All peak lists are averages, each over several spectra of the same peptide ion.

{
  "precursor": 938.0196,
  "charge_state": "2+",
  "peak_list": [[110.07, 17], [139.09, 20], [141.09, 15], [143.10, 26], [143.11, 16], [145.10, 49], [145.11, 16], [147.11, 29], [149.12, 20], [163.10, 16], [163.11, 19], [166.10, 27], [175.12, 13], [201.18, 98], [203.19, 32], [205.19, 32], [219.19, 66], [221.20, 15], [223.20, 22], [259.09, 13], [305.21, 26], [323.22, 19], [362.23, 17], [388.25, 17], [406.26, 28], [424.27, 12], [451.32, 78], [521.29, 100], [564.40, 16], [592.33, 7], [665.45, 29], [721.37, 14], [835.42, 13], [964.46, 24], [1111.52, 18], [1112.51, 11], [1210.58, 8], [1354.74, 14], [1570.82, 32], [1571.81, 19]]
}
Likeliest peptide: [iTRAQ8plex]-TN[Deamidated]AENEFVTIK[iTRAQ8plex]
Certainty: firm
PTMs: an iTRAQ 8-plex tag on the N-terminus, deamidation on N2 and an iTRAQ 8-plex tag on K11
Elemental formula: C69[13C]14H135N19[15N]2O27
Monoisotopic mass: 1874.0247 Da
Matched intensity: 36%
Bond coverage: 10 of 10
Interpreted peaks: 305.21 [intact tag]; 406.26 [b1]; 451.32 [y1]; 521.29 [b2]; 564.40 [y2]; 592.33 [b3]; 665.45 [y3]; 721.37 [b4]; 835.42 [b5]; 964.46 [b6]; 1111.52 [b7]; 1112.51 [b7+i]; 1210.58 [b8]; 1354.74 [y9]

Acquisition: Taxon: Escherichia coli. Peptide fragmentation: HCD.